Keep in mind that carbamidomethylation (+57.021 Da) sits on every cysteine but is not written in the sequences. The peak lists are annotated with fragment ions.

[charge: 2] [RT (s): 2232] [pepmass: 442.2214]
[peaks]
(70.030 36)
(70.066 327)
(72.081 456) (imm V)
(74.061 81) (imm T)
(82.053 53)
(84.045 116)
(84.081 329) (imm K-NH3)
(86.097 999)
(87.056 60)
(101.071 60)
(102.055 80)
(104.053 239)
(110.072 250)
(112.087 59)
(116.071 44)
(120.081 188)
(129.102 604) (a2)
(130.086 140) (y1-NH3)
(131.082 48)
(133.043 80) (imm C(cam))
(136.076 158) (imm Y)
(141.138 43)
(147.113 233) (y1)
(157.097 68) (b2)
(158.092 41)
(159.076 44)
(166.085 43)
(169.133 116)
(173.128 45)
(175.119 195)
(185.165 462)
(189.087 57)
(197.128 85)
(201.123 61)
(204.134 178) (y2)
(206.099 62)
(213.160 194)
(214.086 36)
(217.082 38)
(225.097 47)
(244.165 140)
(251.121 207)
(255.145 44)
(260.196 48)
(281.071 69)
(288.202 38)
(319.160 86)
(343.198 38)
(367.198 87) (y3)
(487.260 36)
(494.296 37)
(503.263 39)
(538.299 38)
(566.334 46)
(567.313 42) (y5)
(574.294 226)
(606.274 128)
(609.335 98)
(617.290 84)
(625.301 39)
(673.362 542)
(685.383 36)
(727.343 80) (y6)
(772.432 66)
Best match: GVCTVYGK (moderate)
Neutral mass: 882.428 Da

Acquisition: The sample under study is from Mus musculus. Whole brain lysate pretreated with GDP or GTPγS; anti-Gαo or control IgG crosslinked-bead IP; short SDS-PAGE gel plug, in-gel trypsin digestion; nanoACQUITY UPLC C18, Q Exactive Plus DDA HCD. The sample: material: whole brain lysate immunoprecipitate; treatment: anti-Gαo IP, GDP; dose: 100 µM nucleotide; extract: gel plug in-gel tryptic digest. Proteolysis: trypsin. MS instrument: Q Exactive Plus.